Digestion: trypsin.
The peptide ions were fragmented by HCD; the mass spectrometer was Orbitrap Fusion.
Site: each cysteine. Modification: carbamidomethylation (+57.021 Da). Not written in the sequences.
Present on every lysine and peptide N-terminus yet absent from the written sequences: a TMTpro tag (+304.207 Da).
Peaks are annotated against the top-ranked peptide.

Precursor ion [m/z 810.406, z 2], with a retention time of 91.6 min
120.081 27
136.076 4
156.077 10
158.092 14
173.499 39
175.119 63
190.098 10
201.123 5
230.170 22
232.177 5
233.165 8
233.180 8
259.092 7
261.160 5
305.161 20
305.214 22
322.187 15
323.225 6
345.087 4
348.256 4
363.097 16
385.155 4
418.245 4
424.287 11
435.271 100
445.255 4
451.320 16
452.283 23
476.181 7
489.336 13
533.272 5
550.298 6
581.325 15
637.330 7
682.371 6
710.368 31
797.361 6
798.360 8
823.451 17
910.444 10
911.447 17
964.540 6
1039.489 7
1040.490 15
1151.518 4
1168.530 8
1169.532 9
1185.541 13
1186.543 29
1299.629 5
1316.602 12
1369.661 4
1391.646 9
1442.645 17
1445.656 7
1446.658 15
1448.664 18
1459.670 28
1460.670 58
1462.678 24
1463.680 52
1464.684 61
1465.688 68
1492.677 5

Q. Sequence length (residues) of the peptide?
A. Residues: 10.

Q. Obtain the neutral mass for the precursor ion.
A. The expression (m/z − 1.00728) × 2 evaluates to 1618.797 Da.

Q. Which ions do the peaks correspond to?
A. 175.119 [y1+] | 322.187 [y2+] | 435.271 [y3+] | 550.298 [y4+] | 637.330 [y5+] | 797.361 [y6+] | 910.444 [y7+] | 1039.489 [y8+] | 1168.530 [y9+] | 452.283 [b1+] | 581.325 [b2+] | 710.368 [b3+] | 823.451 [b4+] | 1185.541 [b7+] | 158.092 [y1-NH3+] | 305.161 [y2-NH3+] | 418.245 [y3-NH3+] | 533.272 [y4-NH3+] | 424.287 [a1+] | 682.371 [a3+] | 345.087 [int CSD-H2O] | 363.097 [int CSD] | 476.181 [int LCSD] | 120.081 [imm. F] | 305.214 [whole tag] | 1169.532 [y9+ M+1]

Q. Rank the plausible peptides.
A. FEELCSDLFR
Conf.: firm, 99%

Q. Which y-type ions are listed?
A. y1, y2, y3, y4, y5, y6, y7, y8 and y9.

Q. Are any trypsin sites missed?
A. Missed cleavages: none.